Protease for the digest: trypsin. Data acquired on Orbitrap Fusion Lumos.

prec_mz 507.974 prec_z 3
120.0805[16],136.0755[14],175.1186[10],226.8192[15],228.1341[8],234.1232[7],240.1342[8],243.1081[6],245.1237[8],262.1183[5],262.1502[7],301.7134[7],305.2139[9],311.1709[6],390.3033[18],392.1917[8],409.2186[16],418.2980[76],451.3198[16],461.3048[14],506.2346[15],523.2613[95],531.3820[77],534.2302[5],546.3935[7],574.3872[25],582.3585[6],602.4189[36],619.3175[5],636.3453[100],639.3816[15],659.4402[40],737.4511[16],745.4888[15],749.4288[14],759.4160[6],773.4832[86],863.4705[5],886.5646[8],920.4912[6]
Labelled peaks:
- y1, 175.1186
- y2, 262.1502
- y3, 409.2186
- y4, 523.2613
- y5, 636.3453
- y6, 749.4288
- y7, 863.4705
- y8, 920.4912
- b1, 418.2980
- b2, 531.3820
- b3, 602.4189
- b4, 659.4402
- b5, 773.4832
- b6, 886.5646
- y2-NH3, 245.1237
- y3-NH3, 392.1917
- y4-NH3, 506.2346
- y5-NH3, 619.3175
- a1, 390.3033
- a5, 745.4888
- int. NI, 228.1341
- int. NF-CO, 234.1232
- int. AGN, 243.1081
- int. NF, 262.1183
- imm. F, 120.0805
- intact tag, 305.2139
Proposed peptide: (tmtpro)-IIAGNIINFSR [99%]
Modifications: a TMTpro tag on the N-terminus
Share of listed intensity explained: 81%
Bond coverage: 10 of 10
Order not shown by the fragments: none